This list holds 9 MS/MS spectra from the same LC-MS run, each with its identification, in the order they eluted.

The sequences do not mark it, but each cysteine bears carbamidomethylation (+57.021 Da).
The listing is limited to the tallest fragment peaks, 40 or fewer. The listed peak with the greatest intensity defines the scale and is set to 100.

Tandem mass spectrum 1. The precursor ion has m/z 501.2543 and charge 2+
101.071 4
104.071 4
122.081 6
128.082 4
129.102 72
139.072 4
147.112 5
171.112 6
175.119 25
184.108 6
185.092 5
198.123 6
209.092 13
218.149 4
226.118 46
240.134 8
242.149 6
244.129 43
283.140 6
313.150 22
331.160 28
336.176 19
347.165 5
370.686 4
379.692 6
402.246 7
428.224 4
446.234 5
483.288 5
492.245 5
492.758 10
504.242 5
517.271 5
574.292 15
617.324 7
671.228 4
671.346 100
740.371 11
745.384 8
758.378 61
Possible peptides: {"DKSPGAVGDR": "99%"}
Modifications: none; Precursor mass error: +0.3 ppm
Peaks accounted for: [(171.11, "int AV"), (175.12, "y1+"), (185.09, "int SP"), (226.12, "b2-H2O+"), (244.13, "b2+"), (313.15, "b3-H2O+"), (331.16, "b3+"), (336.18, "y7++"), (347.17, "y3+"), (370.69, "y8-H2O++"), (379.69, "y8++"), (428.22, "y4-H2O+"), (446.23, "y4+"), (492.25, "precursor-H2O++"), (517.27, "y5+"), (574.29, "y6+"), (671.35, "y7+"), (740.37, "y8-H2O+"), (758.38, "y8+")]

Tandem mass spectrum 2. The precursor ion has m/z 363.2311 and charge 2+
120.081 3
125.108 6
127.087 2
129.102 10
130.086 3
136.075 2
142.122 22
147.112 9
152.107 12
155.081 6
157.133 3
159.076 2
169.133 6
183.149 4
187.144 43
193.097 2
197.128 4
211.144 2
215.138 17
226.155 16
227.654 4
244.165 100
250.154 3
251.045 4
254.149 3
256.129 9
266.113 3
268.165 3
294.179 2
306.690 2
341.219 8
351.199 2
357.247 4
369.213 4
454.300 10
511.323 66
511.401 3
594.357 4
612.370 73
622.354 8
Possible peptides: {"LTGPLPK": "85%", "LTGPIPK": "10%"}
The sequence fits with Ile and with Leu.
Modifications: none; Precursor mass error: -0.9 ppm
Peaks accounted for, assuming the first: [(127.09, "int GP-CO"), (129.10, "y1-H2O+"), (130.09, "y1-NH3+"), (147.11, "y1+"), (155.08, "int GP"), (159.08, "int TG"), (183.15, "int PL-CO"), (187.14, "a2+"), (197.13, "b2-H2O+"), (211.14, "int PL"), (215.14, "b2+"), (226.16, "y2-H2O+"), (227.65, "y4++"), (244.17, "y2+"), (254.15, "b3-H2O+"), (256.13, "int TGP"), (268.17, "int GPL"), (306.69, "y6++"), (341.22, "a4+"), (351.20, "b4-H2O+"), (357.25, "y3+"), (369.21, "b4+"), (454.30, "y4+"), (511.32, "y5+"), (594.36, "y6-H2O+"), (612.37, "y6+")]

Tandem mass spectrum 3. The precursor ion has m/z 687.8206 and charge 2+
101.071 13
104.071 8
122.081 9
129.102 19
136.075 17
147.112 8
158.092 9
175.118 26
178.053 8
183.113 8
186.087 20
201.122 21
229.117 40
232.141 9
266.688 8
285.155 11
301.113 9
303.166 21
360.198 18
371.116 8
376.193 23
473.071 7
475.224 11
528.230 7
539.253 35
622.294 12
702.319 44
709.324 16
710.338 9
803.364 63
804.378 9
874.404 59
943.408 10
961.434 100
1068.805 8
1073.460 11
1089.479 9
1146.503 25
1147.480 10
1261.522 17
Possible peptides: {"LDGQSATYYSNR": "99%"}
Modifications: none; Precursor mass error: +4.0 ppm
Peaks accounted for: [(101.07, "Imm-Q"), (136.08, "Imm-Y"), (158.09, "y1-NH3+"), (175.12, "y1+"), (186.09, "int GQ"), (201.12, "a2+"), (229.12, "b2+"), (301.11, "int DGQ"), (376.19, "y3+"), (539.25, "y4+"), (702.32, "y5+"), (803.36, "y6+"), (874.40, "y7+"), (961.43, "y8+"), (1089.48, "y9+"), (1146.50, "y10+"), (1261.52, "y11+")]

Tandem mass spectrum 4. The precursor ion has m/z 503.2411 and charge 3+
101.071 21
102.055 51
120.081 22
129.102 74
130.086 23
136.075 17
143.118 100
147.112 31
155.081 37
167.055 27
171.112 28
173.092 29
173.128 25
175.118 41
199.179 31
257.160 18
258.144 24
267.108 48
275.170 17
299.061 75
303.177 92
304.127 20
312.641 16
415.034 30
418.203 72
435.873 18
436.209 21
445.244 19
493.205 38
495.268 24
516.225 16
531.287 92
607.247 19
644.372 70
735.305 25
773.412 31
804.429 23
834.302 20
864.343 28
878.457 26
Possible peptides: {"HEPENQELLDGAR": "99%"}
Modifications: none; Precursor mass error: -3.2 ppm
Peaks accounted for: [(101.07, "Imm-Q"), (102.06, "Imm-E"), (175.12, "y1+"), (267.11, "b2+"), (303.18, "y3+"), (304.13, "b5++"), (418.20, "y4+"), (493.21, "b4+"), (531.29, "y5+"), (607.25, "b5+"), (644.37, "y6+"), (735.31, "b6+"), (773.41, "y7+"), (864.34, "b7+")]

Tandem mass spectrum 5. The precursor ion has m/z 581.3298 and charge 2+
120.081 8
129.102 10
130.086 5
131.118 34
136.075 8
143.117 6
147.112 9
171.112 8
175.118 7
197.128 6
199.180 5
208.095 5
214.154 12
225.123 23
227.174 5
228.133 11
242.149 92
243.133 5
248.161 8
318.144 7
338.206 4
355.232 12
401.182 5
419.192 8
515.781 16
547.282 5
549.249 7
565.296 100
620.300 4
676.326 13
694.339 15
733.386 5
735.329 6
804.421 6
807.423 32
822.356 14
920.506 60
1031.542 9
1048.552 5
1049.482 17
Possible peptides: {"IQILEPGYTK": "99%"}
Modifications: none; Precursor mass error: +0.8 ppm
Peaks accounted for: [(129.10, "y1-H2O+"), (130.09, "y1-NH3+"), (136.08, "Imm-Y"), (147.11, "y1+"), (199.18, "int IL-CO"), (214.15, "a2+"), (225.12, "b2-NH3+"), (227.17, "int IL"), (242.15, "b2+"), (243.13, "int LE"), (248.16, "y2+"), (318.14, "int PGY"), (338.21, "b3-NH3+"), (355.23, "b3+"), (419.19, "int PGYT"), (515.78, "y9-H2O++"), (547.28, "y5-H2O+"), (565.30, "y5+"), (676.33, "y6-H2O+"), (694.34, "y6+"), (807.42, "y7+"), (920.51, "y8+"), (1031.54, "y9-NH3+")]

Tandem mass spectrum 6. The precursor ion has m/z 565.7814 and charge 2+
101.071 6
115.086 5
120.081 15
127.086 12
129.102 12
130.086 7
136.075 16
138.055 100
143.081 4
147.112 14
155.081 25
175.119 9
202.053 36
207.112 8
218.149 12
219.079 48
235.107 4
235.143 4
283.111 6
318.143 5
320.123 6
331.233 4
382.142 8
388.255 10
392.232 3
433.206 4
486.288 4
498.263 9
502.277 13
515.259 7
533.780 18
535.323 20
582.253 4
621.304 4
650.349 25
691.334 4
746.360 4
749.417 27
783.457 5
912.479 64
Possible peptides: {"AM[+15.9949]YVDFGLAK": "99%"}
Modifications: oxidation on M2; Precursor mass error: +0.4 ppm
Peaks accounted for: [(120.08, "Imm-F"), (129.10, "y1-H2O+"), (130.09, "y1-NH3+"), (136.08, "Imm-Y"), (147.11, "y1+"), (155.08, "b2-CH4SO+"), (218.15, "y2+"), (219.08, "b2+"), (318.14, "b3-CH4SO+"), (320.12, "int DFG"), (331.23, "y3+"), (382.14, "b3+"), (388.26, "y4+"), (433.21, "int DFGL"), (533.78, "precursor-CH4SO++"), (535.32, "y5+"), (650.35, "y6+"), (749.42, "y7+"), (912.48, "y8+")]

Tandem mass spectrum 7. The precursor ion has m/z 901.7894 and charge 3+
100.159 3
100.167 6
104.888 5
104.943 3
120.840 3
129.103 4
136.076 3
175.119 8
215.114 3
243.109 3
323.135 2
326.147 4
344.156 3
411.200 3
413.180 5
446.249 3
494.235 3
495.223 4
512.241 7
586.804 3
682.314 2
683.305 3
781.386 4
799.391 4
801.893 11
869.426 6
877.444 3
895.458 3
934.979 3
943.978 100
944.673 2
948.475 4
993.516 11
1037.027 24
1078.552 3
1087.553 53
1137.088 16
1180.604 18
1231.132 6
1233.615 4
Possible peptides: {"GGGATSVTSVPSSASSVVPSASVAVDRDR": "90%"}
Modifications: none; Precursor mass error: -0.3 ppm
Peaks accounted for: [(175.12, "y1+"), (215.11, "y3-NH3++"), (243.11, "b4+"), (326.15, "b5-H2O+"), (344.16, "b5+"), (413.18, "b6-H2O+"), (446.25, "y3+"), (512.24, "b7-H2O+"), (586.80, "y11++"), (799.39, "b10-H2O+"), (895.46, "y18++"), (934.98, "y19-H2O++"), (943.98, "y19++"), (993.52, "y20++"), (1037.03, "y21++"), (1078.55, "y22-H2O++"), (1087.55, "y22++"), (1137.09, "y23++"), (1180.60, "y24++"), (1231.13, "y25++")]

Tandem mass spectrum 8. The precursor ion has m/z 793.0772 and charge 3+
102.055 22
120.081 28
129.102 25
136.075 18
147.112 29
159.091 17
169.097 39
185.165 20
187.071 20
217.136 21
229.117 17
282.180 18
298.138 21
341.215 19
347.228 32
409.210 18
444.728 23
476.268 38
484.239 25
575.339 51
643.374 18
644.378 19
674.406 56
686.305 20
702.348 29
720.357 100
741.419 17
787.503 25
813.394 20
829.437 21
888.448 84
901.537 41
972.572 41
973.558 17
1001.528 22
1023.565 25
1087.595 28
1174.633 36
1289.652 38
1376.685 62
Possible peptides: {"M[+15.9949]KTETLPALSDSDANLVVESLK": "99%"}
Modifications: oxidation on M1; Precursor mass error: +0.2 ppm
Peaks accounted for: [(102.06, "Imm-E"), (129.10, "y1-H2O+"), (147.11, "y1+"), (169.10, "int PA"), (187.07, "int DA"), (229.12, "int VE"), (282.18, "int LPA"), (347.23, "y3+"), (409.21, "b7++"), (444.73, "b8++"), (476.27, "y4+"), (484.24, "int PALSD"), (575.34, "y5+"), (674.41, "y6+"), (702.35, "b6-H2O+"), (720.36, "b6+"), (829.44, "y16++"), (888.45, "b8+"), (901.54, "y8+"), (972.57, "y9+"), (1001.53, "b9+"), (1087.60, "y10+"), (1174.63, "y11+"), (1289.65, "y12+"), (1376.69, "y13+")]

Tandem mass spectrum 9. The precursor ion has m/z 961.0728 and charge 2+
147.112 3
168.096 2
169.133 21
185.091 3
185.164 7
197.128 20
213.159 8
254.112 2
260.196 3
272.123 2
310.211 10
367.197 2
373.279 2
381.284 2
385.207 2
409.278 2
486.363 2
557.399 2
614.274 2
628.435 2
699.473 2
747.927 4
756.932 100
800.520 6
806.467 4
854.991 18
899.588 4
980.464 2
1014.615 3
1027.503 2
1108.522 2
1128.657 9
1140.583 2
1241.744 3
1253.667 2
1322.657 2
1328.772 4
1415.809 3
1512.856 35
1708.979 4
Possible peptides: {"LVPVPSSINDVTAAALLLK": "99%"}
Modifications: none; Precursor mass error: +0.8 ppm
Peaks accounted for: [(147.11, "y1+"), (169.13, "int VP-CO"), (185.09, "int PS"), (185.16, "a2+"), (197.13, "int VP"), (213.16, "b2+"), (254.11, "int PSS-H2O"), (260.20, "y2+"), (272.12, "int PSS"), (310.21, "b3+"), (373.28, "y3+"), (381.28, "a4+"), (385.21, "int PSSI"), (409.28, "b4+"), (486.36, "y4+"), (557.40, "y5+"), (614.27, "int PSSIND"), (628.44, "y6+"), (699.47, "y7+"), (747.93, "y15-H2O++"), (756.93, "y15++"), (800.52, "y8+"), (806.47, "y16++"), (854.99, "y17++"), (899.59, "y9+"), (1014.62, "y10+"), (1128.66, "y11+"), (1241.74, "y12+"), (1328.77, "y13+"), (1415.81, "y14+"), (1512.86, "y15+"), (1708.98, "y17+")]

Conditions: The biological material was derived from Marchantia polymorpha. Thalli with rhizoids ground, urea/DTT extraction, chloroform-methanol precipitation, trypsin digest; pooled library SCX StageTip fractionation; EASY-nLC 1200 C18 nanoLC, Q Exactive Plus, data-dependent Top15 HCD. Sample details: run type: fraction series; material: thallus with rhizoids; pooled conditions: Tak-1, Tak-2, Mpfer-1, Mpmri-1; extract: strong cation exchange fractionation; fraction: SCX fraction 6. Digestion was done with trypsin. Fragmentation: HCD; instrument: Q Exactive Plus.